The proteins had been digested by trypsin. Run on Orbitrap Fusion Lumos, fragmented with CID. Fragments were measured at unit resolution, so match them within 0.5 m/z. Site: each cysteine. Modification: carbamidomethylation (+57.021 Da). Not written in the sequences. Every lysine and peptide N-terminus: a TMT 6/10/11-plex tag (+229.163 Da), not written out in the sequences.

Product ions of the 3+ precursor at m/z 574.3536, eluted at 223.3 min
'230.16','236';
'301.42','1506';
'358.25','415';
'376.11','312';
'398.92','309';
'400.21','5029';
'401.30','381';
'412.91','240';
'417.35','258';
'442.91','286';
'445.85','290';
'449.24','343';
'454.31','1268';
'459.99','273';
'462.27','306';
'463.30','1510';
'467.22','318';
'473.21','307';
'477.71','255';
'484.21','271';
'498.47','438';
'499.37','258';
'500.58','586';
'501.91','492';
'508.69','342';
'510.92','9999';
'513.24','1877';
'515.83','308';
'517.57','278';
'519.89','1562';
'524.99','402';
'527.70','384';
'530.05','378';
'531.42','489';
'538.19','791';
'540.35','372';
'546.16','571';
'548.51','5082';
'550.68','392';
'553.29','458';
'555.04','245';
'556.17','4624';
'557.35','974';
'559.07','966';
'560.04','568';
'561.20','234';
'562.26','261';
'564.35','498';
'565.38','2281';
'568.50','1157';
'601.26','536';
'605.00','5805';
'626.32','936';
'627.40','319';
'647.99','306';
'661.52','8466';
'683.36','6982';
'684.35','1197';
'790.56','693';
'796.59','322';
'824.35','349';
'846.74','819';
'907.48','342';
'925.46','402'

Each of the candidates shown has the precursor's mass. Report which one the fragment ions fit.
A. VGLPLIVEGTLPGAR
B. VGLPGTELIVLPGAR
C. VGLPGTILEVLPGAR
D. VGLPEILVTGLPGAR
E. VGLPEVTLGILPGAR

E, peptide VGLPEVTLGILPGAR.

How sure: 99%
Peak assignments:
y4: 400.21
y5: 513.24
y6: 626.32
y7: 683.36
y9++: 449.24
b6: 824.35
b7: 925.46
b7++: 463.30
b8++: 519.89
b9++: 548.51
b10++: 605.00
b11++: 661.52
b7-H2O++: 454.31
b8-H2O++: 510.92
a2: 358.25
prec-H2O+++: 568.50
y4 M+1: 401.30
y6 M+1: 627.40
y7 M+1: 684.35